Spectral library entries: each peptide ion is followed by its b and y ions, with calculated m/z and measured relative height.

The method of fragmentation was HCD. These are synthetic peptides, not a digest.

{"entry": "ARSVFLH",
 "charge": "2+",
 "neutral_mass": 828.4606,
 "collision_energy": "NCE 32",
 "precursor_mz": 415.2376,
 "peak_mz": [156.077,228.146,269.161,315.178,414.246,416.229,561.314,602.330,674.398],
 "y": [1.00,0.03,0.06,0.03,0.12,0.02,0.39,0.01,0.21],
 "label": ["y1","b2","y2","b3","b4","y3","b5","y5","b6"]}

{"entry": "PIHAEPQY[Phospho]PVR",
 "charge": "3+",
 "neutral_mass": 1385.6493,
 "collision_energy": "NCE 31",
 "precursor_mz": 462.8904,
 "peak_mz": [174.605,175.119,186.124,210.124,211.144,274.187,274.645,307.639,323.171,348.203,371.240,371.668,387.201,419.240,420.194,508.716,548.283,588.763,614.270,645.336,742.328,773.394,839.381,1039.461],
 "y": [0.01,0.33,0.21,0.04,0.04,0.10,0.14,0.01,0.18,0.29,1.00,0.02,0.07,0.19,0.90,0.04,0.59,0.02,0.72,0.08,0.06,0.19,0.26,0.02],
 "label": ["b3(2+)","y1","y3(2+)","b4(2+)","b2","y2","b5(2+)","y4(2+)","b6(2+)","b3","y3","y5(2+)","b7(2+)","b4","y6(2+)","b8(2+)","b5","y9(2+)","y4","b6","y5","b7","y6","y8"]}

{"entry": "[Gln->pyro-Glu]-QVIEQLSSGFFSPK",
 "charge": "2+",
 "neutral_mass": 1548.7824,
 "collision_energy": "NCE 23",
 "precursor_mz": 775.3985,
 "peak_mz": [147.113,244.166,324.192,331.198,453.234,478.266,549.285,581.293,613.806,625.334,670.348,682.356,694.377,769.388,781.409,856.420,925.463,969.504,1072.531,1097.563,1219.599,1226.605,1306.631],
 "y": [0.02,0.35,0.24,0.38,0.28,0.10,0.11,0.44,0.16,0.06,0.12,0.21,0.51,0.31,0.13,1.00,0.01,0.52,0.06,0.21,0.03,0.09,0.03],
 "label": ["y1","y2","b3","y3","b4","y4","y10(2+)","b5","y11(2+)","y5","y12(2+)","y6","b6","y7","b7","y8","b9","y9","b10","y10","b11","y11","b12"]}

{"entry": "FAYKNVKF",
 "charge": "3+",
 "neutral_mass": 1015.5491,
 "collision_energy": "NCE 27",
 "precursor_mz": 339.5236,
 "peak_mz": [166.086,219.113,255.639,294.181,318.197,382.176,393.250,399.729,426.242,435.248,507.293,510.271,624.314,635.388,798.451],
 "y": [0.71,0.19,0.01,0.49,0.23,0.02,0.14,0.73,0.05,1.00,0.39,0.01,0.02,0.65,0.10],
 "label": ["y1","b2","b4(2+)","y2","y5(2+)","b3","y3","y6(2+)","b7(2+)","y7(2+)","y4","b4","b5","y5","y6"]}

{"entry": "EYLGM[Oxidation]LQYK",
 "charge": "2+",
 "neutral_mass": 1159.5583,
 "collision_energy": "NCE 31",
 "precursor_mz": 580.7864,
 "peak_mz": [147.113,293.113,310.176,349.681,434.733,438.235,551.319,610.254,698.354,755.376,868.460,1031.523],
 "y": [0.15,0.29,0.27,0.01,0.12,0.12,0.25,0.01,0.14,1.00,0.45,0.01],
 "label": ["y1","b2","y2","y5(2+)","y7(2+)","y3","y4","b5","y5","y6","y7","y8"]}